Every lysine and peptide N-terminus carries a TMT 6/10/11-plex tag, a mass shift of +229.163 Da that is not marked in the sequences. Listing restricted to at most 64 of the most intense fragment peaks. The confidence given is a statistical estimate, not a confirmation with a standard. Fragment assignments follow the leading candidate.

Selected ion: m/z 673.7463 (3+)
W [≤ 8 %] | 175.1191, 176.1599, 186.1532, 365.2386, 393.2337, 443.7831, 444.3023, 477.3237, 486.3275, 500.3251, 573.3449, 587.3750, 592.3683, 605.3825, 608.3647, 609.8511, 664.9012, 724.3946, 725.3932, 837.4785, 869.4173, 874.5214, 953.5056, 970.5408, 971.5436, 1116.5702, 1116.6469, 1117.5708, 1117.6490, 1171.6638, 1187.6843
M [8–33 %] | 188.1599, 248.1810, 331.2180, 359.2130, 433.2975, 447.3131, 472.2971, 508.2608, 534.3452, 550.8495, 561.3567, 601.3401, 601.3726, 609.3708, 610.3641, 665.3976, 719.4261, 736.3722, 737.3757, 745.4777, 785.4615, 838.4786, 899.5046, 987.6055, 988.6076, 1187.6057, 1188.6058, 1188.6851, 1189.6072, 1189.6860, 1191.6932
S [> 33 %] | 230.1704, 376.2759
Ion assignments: 376.2759 -> y1 | 433.2975 -> y2 | 534.3452 -> y3 | 605.3825 -> y4 | 719.4261 -> y5 | 443.7831 -> b4 2+ | 500.3251 -> b5 2+ | 550.8495 -> b6 2+ | 601.3726 -> b7 2+ | 587.3750 -> y4-H2O | 1116.6469 -> y9-NH3 | 1187.6843 -> y10-NH3 | 592.3683 -> b7-H2O 2+ | 785.4615 -> b11-NH3 2+ | 230.1704 -> cleaved tag | 1117.6490 -> y9-NH3 isotope
Possible sequences:
1. MKPALTTVNATGK (prob. 99%)
Modified residues: only the fixed ones | Chemical formula: C81[13C]12H162N19[15N]3O24S | Mass error: +0.2 ppm | Explained intensity: 31% | Cleavages seen: 9 of 12 | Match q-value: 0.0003 | Protein's organism: Drosophila melanogaster | Residues the ladder does not order: M1-A4

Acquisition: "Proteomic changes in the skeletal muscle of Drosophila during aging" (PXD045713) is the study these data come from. Organism of origin: Drosophila melanogaster. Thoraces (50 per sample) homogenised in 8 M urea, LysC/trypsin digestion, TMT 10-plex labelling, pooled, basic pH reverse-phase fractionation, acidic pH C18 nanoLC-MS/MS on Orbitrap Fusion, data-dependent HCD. The sample: run type: fraction series; strain: w1118; material: thorax (skeletal muscle), male; mixed conditions: age 1 week and 8 weeks; fraction: 15. Digestion: trypsin. Recorded with HCD fragmentation (instrument: Orbitrap Fusion).